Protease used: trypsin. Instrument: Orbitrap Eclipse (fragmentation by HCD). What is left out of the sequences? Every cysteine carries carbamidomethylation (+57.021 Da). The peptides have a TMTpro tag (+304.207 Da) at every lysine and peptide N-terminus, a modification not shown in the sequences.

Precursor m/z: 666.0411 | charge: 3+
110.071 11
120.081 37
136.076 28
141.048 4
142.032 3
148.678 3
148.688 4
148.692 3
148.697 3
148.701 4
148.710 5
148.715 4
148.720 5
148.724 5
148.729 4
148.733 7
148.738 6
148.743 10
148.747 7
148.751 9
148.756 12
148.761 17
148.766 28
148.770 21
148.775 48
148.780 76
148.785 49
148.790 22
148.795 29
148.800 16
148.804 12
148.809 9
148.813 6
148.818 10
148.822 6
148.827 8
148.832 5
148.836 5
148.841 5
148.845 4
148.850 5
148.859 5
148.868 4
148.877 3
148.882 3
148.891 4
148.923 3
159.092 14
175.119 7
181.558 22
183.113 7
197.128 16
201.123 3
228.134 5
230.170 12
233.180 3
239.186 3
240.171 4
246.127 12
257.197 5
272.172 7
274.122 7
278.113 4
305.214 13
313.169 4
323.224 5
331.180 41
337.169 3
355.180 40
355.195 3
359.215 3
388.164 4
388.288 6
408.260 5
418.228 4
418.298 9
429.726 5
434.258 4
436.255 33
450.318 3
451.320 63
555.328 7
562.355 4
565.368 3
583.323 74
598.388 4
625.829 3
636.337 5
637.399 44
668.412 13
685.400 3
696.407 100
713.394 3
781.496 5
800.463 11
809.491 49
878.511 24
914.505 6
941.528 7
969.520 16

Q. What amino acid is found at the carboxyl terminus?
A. Lysine, K.

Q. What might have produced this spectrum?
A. MFLLCLNYWK, 0.99

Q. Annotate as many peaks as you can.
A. 120.081 -> imm F; 136.076 -> imm Y; 159.092 -> imm W; 305.214 -> tag ion; 388.164 -> CLN internal; 408.260 -> a1; 436.255 -> b1; 451.320 -> y1; 555.328 -> a2; 583.323 -> b2; 637.399 -> y2; 668.412 -> a3; 696.407 -> b3; 781.496 -> a4; 800.463 -> y3; 809.491 -> b4; 914.505 -> y4; 941.528 -> a5; 969.520 -> b5

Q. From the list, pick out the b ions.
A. b1, b2, b3, b4 and b5.

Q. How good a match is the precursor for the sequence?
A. m/z calculated: 666.0397. Resulting error: +2.2 ppm.

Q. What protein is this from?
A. Histone acetyltransferase KAT2A (KAT2A, Q92830), residues 260 to 269.